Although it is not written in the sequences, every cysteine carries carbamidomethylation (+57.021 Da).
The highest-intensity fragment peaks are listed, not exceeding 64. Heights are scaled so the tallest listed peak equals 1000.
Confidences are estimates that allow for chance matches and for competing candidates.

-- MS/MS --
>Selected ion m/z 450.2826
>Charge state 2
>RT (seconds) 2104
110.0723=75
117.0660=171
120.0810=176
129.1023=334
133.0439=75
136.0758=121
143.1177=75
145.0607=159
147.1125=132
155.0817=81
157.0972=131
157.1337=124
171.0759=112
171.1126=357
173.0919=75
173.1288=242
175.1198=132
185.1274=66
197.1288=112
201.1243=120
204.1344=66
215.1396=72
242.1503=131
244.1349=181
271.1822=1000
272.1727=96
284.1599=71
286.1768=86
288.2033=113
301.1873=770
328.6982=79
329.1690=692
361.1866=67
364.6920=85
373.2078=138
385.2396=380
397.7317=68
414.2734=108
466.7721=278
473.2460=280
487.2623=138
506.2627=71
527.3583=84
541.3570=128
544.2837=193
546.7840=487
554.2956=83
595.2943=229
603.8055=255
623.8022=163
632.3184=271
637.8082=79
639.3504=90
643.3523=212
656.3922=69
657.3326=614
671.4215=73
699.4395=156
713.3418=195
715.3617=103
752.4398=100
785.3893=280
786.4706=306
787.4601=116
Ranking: {"ISTALIPGK": "almost certain"}
Modifications: none
Calculated monoisotopic mass: 898.5488 Da
Intensity explained: 21%
Cleavages seen: 7 of 8
Taxon: Rattus norvegicus
Peptide ends: one end was not made by the enzyme
Stretches of unproven order: T3-A4
Interpreted peaks: 301.19: y3 | 129.10: y1-H2O | 786.47: y8 | 173.13: a2 | 699.44: y7 | 373.21: b4 | 147.11: y1 | 201.12: b2 | 414.27: y4 | 527.36: y5 | 284.16: b3-H2O | 204.13: y2

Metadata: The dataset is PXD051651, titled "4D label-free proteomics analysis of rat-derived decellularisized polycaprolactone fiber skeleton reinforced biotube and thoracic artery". The biological source of the sample is Rattus norvegicus. Decellularized scaffolds trypsin-digested; peptides separated on EASY-nLC 1000 nano-UHPLC, NSI ionization, analysed label-free (4D) on Orbitrap Exploris 480. Enzyme: trypsin. Acquired with HCD fragmentation.